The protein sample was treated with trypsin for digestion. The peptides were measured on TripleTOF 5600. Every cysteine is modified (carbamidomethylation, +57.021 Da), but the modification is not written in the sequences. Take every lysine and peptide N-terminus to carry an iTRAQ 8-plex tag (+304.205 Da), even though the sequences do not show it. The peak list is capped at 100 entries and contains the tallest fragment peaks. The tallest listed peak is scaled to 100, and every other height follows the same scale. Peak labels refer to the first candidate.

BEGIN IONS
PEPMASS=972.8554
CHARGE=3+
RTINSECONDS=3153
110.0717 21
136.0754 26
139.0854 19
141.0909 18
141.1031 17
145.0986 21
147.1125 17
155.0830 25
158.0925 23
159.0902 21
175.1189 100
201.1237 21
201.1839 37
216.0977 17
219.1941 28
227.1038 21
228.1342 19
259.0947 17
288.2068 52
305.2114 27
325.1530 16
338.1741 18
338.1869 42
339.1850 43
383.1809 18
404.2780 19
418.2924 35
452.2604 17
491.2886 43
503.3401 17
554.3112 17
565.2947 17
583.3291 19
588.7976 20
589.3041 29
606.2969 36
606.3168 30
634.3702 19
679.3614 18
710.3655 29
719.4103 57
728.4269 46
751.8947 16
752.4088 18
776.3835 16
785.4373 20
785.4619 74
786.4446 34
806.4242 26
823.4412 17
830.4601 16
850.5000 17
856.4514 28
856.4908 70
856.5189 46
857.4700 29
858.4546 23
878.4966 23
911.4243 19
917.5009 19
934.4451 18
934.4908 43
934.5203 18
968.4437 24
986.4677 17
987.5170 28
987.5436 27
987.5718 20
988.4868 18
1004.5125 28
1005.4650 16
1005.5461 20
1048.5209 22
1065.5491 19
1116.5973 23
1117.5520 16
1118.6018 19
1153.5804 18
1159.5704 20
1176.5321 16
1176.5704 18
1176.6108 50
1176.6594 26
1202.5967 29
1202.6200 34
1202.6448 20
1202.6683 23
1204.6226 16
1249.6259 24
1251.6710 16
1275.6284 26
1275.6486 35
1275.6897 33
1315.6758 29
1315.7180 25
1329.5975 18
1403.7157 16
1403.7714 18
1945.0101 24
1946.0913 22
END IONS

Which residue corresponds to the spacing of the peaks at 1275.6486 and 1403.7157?
The gap comes to 128.0671. The residue that fits is glutamine (Q), residue mass 128.0586.

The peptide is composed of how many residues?
Residues: 23.

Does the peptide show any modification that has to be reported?
No modification to report.

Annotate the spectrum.
175.1189 y1 +R | 288.2068 y2 +L | 728.4269 y6 | 785.4619 y7 +G | 856.4908 y8 +A | 987.5170 y9 +M | 1202.6200 y11 +SQ | 1315.7180 y12 +L | 491.2886 b1 +W | 606.3168 b2 +D | 719.4103 b3 +L | 806.4242 b4 +S | 934.4908 b5 +Q | 1048.5209 b6 +N | 1176.6108 b7 +Q | 1275.6486 b8 +V | 1403.7157 b9 +Q | 158.0925 y1-NH3 | 1204.6226 y22-H2O++ | 1159.5704 b7-NH3 | 159.0902 imm W | 305.2114 intact tag

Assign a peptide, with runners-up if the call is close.
WDLSQNQVQVVLSQMAGPETILR (confident)

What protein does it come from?
RUS family member 1 (RUSF1, A0ABI7Y781), residues 386 to 408.

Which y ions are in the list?
y1, y2, y6, y7, y8, y9, y11 and y12.